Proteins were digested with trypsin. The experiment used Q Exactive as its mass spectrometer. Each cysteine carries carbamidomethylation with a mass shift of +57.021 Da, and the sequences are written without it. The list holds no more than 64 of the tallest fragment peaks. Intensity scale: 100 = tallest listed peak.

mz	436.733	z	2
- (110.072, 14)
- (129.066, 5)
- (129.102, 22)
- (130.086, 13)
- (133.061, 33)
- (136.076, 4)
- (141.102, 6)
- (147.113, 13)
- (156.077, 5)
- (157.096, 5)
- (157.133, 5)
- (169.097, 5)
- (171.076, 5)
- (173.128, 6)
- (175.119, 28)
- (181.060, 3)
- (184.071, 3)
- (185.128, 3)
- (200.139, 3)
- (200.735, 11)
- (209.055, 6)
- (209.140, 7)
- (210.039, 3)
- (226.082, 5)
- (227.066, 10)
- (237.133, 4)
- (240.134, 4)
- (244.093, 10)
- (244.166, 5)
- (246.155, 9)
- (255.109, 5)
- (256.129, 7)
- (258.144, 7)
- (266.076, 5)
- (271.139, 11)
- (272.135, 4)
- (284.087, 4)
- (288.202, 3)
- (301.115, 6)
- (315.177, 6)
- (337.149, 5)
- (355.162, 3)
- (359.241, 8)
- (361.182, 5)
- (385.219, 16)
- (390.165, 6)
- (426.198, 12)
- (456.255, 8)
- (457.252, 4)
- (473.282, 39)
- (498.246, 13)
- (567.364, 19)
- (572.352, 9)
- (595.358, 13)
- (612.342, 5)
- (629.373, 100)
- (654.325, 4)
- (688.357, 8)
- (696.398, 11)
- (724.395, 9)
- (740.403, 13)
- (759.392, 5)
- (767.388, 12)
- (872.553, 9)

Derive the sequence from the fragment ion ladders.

A neutral mass of 871.451 Da follows from the precursor at m/z 436.733 with charge 2+.

y ladder from the C-terminus, baseline water + proton = 19.018:
y1 175.119: +156.101 = R
y2 246.155: +71.036 = A
y3 359.241: +113.086 = L/I
y4 473.282: +114.041 = N
y5 572.352: +99.070 = V
y6 629.373: +57.021 = G
Final y -> MH+: 243.09 = a gap that could be D + Q, or E + N, or G + W

b ions: N-terminus first, starting mass one proton (1.007):
b2 244.093: +243.086 = a gap that could be D + Q, or E + N, or G + W
b3 301.115: +57.022 = G

From these steps alone: (243.086 Da)GVNLAR. L is written for L/I.

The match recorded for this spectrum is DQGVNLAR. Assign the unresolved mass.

243.086 Da is DQ, whose residues add up to 243.086.
The peptide's calculated mass is 871.451 Da.

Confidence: 99%
Fragment annotation: 175.119 -> y1, 226.082 -> b2-H2O, 227.066 -> b2-NH3, 244.093 -> b2, 246.155 -> y2, 271.139 -> int GVN, 284.087 -> b3-NH3, 301.115 -> b3, 359.241 -> y3, 456.255 -> y4-NH3, 473.282 -> y4, 572.352 -> y5, 612.342 -> y6-NH3, 629.373 -> y6, 740.403 -> y7-NH3